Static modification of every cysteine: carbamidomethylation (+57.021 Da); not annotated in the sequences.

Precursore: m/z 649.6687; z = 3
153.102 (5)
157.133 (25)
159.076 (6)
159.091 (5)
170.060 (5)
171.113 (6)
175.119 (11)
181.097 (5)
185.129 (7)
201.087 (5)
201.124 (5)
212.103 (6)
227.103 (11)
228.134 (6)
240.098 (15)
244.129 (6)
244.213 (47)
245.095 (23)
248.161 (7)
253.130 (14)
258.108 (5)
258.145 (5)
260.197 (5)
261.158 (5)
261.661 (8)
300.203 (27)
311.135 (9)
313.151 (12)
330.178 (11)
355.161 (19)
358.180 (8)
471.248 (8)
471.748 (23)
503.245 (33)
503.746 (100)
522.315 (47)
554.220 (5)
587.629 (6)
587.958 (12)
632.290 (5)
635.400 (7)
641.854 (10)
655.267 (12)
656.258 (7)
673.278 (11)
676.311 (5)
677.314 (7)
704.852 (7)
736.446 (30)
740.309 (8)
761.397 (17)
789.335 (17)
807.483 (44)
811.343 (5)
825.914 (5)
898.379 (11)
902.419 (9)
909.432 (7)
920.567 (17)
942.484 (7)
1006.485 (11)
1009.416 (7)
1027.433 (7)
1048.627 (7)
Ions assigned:
ion	m/z
y1 +R	175.119
y4 +PHL	522.315
y4(2+)	261.661
y5 +I	635.400
y6 +T	736.446
y7 +A	807.483
y8 +I	920.567
y9 +Q	1048.627
b6	673.278
b9 +PEQ	1027.433
b2-17	240.098
b3-17	311.135
b5-18	554.220
b6-18	655.267
b6-17	656.258
b9-18	1009.416
int. PEQ	355.161
Possible identities:
* QQAEDTPEQIATIPHLR [very strong]
Formula: C83H135N25O29
Monoisotopic mass: 1945.9858 Da
Error: -0.8 ppm
Matched intensity: 31%
Cleavages seen: 8 of 16
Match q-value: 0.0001
Species: Entamoeba histolytica
Precursor neutral mass: 1945.984 Da
Order taken from the database: Q1-T6, P7-E8, P14-L16

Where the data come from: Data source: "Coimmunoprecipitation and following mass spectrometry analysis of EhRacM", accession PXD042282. The sample material stems from Entamoeba histolytica HM-1:IMSS. Conditions of this sample: strain: HM-1:IMSS; material: trophozoites; genotype: empty vector (pEhEx-HA mock); treatment: DSP crosslinking; medium: BIS medium; extract: anti-HA co-immunoprecipitation eluate. Digestion was done with trypsin. Run on Orbitrap Fusion Lumos.